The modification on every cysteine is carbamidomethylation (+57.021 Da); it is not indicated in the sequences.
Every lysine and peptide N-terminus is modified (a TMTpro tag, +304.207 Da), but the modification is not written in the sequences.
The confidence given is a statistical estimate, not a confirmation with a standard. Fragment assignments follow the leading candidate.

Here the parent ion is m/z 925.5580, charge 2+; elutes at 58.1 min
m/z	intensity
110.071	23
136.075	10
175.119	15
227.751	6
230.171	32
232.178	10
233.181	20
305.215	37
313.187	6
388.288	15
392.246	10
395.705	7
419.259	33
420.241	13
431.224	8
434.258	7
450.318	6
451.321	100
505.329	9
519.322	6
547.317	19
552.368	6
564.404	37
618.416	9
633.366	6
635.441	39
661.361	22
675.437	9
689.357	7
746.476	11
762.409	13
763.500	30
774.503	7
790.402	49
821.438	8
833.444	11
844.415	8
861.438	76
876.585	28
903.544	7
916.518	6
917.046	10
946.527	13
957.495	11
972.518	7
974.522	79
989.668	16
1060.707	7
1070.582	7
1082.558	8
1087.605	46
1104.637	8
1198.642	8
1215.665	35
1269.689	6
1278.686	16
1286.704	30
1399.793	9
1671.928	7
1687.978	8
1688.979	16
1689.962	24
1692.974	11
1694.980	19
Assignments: y1 at 451.321 | y2 at 564.404 | y3 at 635.441 | y4 at 763.500 | y5 at 876.585 | y6 at 989.668 | y7 at 1060.707 | b1 at 419.259 | b2 at 547.317 | b3 at 661.361 | b4 at 790.402 | b5 at 861.438 | b6 at 974.522 | b7 at 1087.605 | b8 at 1215.665 | b9 at 1286.704 | b10 at 1399.793 | y3-NH3 at 618.416 | y4-NH3 at 746.476 | b5-NH3 at 844.415 | b6-NH3 at 957.495 | b7-NH3 at 1070.582 | b8-NH3 at 1198.642 | b9-NH3 at 1269.689 | a2 at 519.322 | a3 at 633.366 | a4 at 762.409 | a5 at 833.444 | a6 at 946.527 | prec-NH3^2 at 917.046 | int LQA at 313.187 | tag ion at 305.215
Call: NQNEALLQAIK
Probability correct: 0.99
Runners-up: n/a
Chemical formula: C69[13C]14H142N18[15N]4O24; Error: +5.2 ppm; Explained intensity: 69%; Cleavages seen: 10 of 10; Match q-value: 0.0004; Source protein: Tetratricopeptide repeat protein 4 (TTC4, O95801); Protein positions: 217-227; Organism: Homo sapiens; Precursor neutral mass: 1849.101 Da; Residues whose order the peaks leave open: none

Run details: Source organism: Homo sapiens. Recorded for this sample: material: cells. The sample was digested using trypsin. Spectra were acquired by HCD fragmentation.